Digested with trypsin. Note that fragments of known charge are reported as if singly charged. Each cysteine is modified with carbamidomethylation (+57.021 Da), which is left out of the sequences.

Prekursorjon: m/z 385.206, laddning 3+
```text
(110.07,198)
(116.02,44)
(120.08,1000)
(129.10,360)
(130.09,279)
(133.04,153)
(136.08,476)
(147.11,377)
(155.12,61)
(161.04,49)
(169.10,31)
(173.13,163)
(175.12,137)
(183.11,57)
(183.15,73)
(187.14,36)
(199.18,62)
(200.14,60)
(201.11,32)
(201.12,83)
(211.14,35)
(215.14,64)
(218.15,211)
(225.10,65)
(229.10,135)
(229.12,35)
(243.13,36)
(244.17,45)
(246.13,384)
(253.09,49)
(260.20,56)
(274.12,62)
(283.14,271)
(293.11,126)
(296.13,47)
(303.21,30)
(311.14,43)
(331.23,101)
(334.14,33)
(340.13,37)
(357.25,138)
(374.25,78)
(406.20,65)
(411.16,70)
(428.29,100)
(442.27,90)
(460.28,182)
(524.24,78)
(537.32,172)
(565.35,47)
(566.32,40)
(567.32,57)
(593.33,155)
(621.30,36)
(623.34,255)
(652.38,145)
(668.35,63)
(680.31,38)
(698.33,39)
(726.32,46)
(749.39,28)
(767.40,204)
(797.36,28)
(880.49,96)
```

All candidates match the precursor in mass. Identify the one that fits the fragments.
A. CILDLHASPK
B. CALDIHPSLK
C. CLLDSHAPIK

The answer is C, CLLDSHAPIK.

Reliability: secure
Assigned peaks: imm. H 110.07; y1-H2O 129.10; y1-NH3 130.09; a1 133.04; y1 147.11; a2 246.13; y2 260.20; b2 274.12; internal SHA 296.13; internal DSH 340.13; y3 357.25; internal DSHA 411.16; y4 428.29; y5 565.35; y6 652.38; a6 698.33; b6 726.32; y7-H2O 749.39; y7 767.40; b7 797.36; y8 880.49